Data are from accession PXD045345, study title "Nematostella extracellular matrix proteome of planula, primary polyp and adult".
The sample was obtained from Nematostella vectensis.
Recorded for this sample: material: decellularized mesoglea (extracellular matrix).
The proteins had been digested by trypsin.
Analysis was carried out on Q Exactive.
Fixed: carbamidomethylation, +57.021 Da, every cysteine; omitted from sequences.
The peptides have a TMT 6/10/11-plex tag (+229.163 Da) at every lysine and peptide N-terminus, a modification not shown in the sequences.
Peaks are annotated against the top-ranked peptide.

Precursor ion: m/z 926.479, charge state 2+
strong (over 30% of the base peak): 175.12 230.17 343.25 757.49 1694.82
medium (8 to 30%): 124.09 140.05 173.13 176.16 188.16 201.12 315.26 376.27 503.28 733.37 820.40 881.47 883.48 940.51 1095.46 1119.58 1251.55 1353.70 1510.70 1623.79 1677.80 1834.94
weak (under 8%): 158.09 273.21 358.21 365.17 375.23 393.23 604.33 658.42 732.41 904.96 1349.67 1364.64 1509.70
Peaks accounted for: y1 +R 175.12, y3 +SI 375.23, y6 +GLL 658.42, y7 +V 757.49, y10 +SCD 1119.58, y12 +TE 1349.67, y13 +C 1509.70, b1 +L 343.25, b2 +C 503.28, b3 +T 604.33, b4 +E 733.37, b5 +S 820.40, b7 +CD 1095.46, b9 +VG 1251.55, b10 +L 1364.64, y1-NH3 158.09, y3-NH3 358.21, a1 315.26, internal LS-CO 173.13, internal LS 201.12, tag ion 230.17
Leading candidate: LCTESCDVGLLSIR
Assignment confidence: very high, 99%
Elemental formula: C74[13C]4H135N20[15N]O26S2 | Share of listed intensity explained: 64% | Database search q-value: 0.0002 | From protein: Uncharacterized protein (NEMVEDRAFT_v1g207086, A7S5F1) | Stretches of unproven order: C6-D7, S12-I13